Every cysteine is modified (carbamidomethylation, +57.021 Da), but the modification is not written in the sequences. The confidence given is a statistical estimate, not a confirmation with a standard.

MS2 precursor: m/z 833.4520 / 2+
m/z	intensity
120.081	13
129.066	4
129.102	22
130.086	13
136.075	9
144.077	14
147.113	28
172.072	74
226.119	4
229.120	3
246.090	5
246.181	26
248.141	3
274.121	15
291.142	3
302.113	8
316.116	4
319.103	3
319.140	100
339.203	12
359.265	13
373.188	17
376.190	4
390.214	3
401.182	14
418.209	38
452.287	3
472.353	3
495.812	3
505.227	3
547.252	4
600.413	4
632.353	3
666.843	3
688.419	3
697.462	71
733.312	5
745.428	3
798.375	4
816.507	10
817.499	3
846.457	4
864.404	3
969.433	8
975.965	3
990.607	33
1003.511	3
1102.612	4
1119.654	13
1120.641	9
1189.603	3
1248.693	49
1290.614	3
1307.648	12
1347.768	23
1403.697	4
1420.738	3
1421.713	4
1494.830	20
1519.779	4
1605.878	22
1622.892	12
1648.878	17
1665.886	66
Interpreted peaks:
* 319.140 = b2
* 172.072 = b1
* 697.462 = y6
* 1665.886 = parent
* 1248.693 = y11
* 418.209 = b3
* 990.607 = y9
* 147.113 = y1
* 246.181 = y2
* 1347.768 = y12
* 129.102 = y1-H2O
* 1494.830 = y13
* 144.077 = a1
* 401.182 = b3-NH3
* 130.086 = y1-NH3
* 120.081 = Imm-F
* 359.265 = y3
* 1119.654 = y10
* 1307.648 = b11
* 339.203 = int PQI
* 969.433 = b8
* 302.113 = b2-NH3
* 733.312 = b6
* 600.413 = y5
* 1102.612 = y10-NH3
* 316.116 = int EEG
* 547.252 = b4
* 376.190 = int FVE
* 1519.779 = b13
* 226.119 = int PQ
* 1403.697 = b12-NH3
* 1290.614 = b11-NH3
* 229.120 = int VE
* 472.353 = y4
* 390.214 = a3
* 495.812 = y9 2+
* 291.142 = a2
* 452.287 = int PQII
* 817.499 = y7-NH3
* 505.227 = int FVEE
* 1420.738 = b12
Candidate: [Carbamyl]-QFVEEGVHPQIIVK
Estimated confidence: probable
Mods: carbamylation on the N-terminus
Molecular formula: C76H120N20O22
Calculated mass: 1664.8886 Da
Mass error: +0.5 ppm
Bonds covered: 12 of 13

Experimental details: Sample species: Nematostella vectensis. Digested with trypsin. Acquisition was done on Q Exactive. Where isotope peaks gave a fragment's charge, it was converted to its singly charged m/z.